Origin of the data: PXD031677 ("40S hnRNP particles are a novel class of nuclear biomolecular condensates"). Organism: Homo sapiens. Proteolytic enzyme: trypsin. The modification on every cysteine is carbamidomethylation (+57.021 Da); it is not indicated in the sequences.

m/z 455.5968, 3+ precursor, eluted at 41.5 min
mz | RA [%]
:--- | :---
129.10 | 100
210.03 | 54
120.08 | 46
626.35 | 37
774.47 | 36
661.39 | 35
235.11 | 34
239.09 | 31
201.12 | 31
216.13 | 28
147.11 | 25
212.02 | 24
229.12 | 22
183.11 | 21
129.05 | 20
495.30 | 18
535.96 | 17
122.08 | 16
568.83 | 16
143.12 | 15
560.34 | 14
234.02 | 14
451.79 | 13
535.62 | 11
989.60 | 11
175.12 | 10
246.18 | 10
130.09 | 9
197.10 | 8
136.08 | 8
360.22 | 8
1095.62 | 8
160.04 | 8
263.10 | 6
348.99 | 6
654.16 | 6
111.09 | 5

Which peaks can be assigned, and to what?
120.08  imm(F)
129.10  y1-H2O
130.09  y1-NH3
147.11  y1
201.12  a2
216.13  internal SK
229.12  b2
235.11  internal FS
246.18  y2
263.10  internal DF
360.22  y3
451.79  y8^2+
495.30  y9^2+
560.34  y5
568.83  y10^2+
626.35  y11^2+
661.39  y6
774.47  y7
989.60  y9

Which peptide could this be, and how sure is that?
IDFSKLTSLNVK - near certain

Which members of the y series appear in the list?
y1, y2, y3, y5, y6, y7, y8, y9, y10 and y11.